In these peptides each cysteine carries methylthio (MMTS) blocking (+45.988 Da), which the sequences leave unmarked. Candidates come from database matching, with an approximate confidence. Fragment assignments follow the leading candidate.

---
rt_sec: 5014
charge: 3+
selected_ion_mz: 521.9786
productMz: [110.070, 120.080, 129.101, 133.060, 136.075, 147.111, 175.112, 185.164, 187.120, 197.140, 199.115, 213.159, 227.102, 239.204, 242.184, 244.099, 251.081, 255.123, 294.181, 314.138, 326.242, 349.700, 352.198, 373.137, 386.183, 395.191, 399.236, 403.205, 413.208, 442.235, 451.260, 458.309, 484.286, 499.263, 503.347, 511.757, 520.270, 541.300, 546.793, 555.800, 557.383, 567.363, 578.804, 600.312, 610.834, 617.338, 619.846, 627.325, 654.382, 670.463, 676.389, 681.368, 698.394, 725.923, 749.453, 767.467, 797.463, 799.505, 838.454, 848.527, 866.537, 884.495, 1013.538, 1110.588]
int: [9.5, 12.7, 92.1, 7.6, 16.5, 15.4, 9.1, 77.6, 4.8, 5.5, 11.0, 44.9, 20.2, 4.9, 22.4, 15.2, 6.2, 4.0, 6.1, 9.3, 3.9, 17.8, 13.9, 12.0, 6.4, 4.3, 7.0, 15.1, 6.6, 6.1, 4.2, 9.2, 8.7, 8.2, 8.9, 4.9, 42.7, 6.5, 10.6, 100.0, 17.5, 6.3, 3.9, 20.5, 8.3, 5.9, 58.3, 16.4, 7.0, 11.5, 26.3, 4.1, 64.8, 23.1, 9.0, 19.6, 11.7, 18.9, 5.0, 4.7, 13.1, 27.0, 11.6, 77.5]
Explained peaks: 403.205 (y3 +NNR), 698.394 (y6 +VT[Dehydrated]L), 349.700 (y6++), 797.463 (y7 +V), 399.236 (y7++), 884.495 (y8 +S), 1013.538 (y9 +E), 1110.588 (y10 +P), 555.800 (y10++), 619.846 (y11++ +K), 676.389 (y12++ +I), 451.260 (y12+++), 725.923 (y13++ +V), 484.286 (y13+++), 213.159 (b2 +IV), 326.242 (b3 +I), 767.467 (b7), 866.537 (b8 +V), 386.183 (y3-NH3), 499.263 (y4-NH3), 681.368 (y6-NH3), 546.793 (y10-H2O++), 749.453 (b7-H2O), 848.527 (b8-H2O), 185.164 (a2), 227.102 (internal-PE)
Call: IVIKPESVVT[Dehydrated]LNNR
P(correct): 30%

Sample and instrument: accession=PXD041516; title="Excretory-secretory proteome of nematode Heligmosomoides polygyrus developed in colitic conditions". Sample: Heligmosomoides polygyrus bakeri. The sample: material: excretory-secretory products; time: L4 stage (6 days post infection). Proteins were proteolysed with trypsin. Spectrometer: LTQ Orbitrap Elite.